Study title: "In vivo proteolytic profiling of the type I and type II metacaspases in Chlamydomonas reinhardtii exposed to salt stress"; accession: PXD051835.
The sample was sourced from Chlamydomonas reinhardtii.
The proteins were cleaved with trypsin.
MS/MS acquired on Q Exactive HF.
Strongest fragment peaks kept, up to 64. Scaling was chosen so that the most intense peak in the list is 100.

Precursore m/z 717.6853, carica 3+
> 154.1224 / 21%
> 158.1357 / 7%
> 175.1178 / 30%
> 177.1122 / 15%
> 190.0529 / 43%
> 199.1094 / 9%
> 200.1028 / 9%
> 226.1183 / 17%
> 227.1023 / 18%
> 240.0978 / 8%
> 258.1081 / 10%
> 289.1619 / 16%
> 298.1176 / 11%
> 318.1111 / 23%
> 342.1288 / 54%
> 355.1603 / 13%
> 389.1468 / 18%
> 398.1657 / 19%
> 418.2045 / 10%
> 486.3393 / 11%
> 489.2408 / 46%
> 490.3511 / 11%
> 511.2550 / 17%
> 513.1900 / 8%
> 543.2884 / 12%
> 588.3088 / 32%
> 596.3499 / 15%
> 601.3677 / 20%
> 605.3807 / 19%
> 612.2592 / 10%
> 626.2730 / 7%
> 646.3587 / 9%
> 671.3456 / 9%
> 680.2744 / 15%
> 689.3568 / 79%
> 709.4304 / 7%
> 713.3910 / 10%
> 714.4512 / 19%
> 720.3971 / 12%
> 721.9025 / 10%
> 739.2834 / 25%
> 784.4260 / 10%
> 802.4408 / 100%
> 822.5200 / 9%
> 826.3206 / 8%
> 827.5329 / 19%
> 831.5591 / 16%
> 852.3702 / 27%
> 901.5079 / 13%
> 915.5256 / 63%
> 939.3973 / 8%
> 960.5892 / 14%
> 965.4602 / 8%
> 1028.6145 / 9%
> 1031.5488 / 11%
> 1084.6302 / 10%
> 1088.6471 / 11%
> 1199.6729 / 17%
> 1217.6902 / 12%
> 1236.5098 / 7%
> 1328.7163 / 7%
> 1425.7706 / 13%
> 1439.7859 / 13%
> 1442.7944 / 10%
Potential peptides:
* (-17.03)-QWSPEDPEGNIILTVAENR (confidence 99%)
Mods: cyclisation to pyroglutamate on the N-terminus | Calculated monoisotopic mass: 2150.0280 Da | Bond coverage: 13 of 18 | Protein match: Aminotransferase class I/classII large domain-containing protein (CHLRE_06g306400v5, A0A2K3DRG3) | Protein's organism: Chlamydomonas reinhardtii
Interpreted peaks:
ion	m/z
y1	175.12
y2	289.16
y3	418.20
y4	489.24
y5	588.31
y6	689.36
y7	802.44
y8	915.53
y9	1028.61
y11	1199.67
y12	1328.72
y13	1425.77
y13^2	713.39
b2	298.12
b11	1236.51
y6-H2O	671.35
y7-H2O	784.43
PE-CO internal	199.11
PE internal	227.10
PED internal	342.13
PEGN internal	398.17